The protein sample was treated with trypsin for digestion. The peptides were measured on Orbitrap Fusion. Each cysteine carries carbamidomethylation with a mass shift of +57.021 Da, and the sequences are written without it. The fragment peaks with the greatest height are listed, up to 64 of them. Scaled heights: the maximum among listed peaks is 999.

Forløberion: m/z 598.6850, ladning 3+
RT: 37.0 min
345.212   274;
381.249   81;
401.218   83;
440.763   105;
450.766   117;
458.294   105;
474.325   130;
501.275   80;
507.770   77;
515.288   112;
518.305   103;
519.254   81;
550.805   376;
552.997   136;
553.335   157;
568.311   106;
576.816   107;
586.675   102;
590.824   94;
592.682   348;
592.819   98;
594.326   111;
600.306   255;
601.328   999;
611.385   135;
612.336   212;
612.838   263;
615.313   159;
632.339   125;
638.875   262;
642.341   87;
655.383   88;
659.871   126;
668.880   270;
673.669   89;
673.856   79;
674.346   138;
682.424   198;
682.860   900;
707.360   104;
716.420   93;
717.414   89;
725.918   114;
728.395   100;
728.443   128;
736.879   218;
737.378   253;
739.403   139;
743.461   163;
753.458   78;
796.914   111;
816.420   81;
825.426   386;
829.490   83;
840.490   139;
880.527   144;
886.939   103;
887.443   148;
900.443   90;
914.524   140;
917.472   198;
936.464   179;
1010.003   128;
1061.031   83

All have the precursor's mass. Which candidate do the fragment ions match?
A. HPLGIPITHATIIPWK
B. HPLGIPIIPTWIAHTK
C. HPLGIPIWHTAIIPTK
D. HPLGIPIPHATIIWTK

Answer: C

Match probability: 99%
Peak annotations:
* 345.212 = y3
* 458.294 = y4
* 743.461 = y7
* 880.527 = y8
* 440.763 = y8++
* 638.875 = y11++
* 552.997 = y15+++
* 518.305 = b5
* 728.443 = b7
* 914.524 = b8
* 576.816 = b10++
* 612.336 = b11++
* 668.880 = b12++
* 659.871 = b12-H2O++
* 716.420 = b13-H2O++
* 592.682 = prec-H2O+++
* 381.249 = internal PLGI
* 553.335 = y15+++ 13C
* 612.838 = b11++ 13C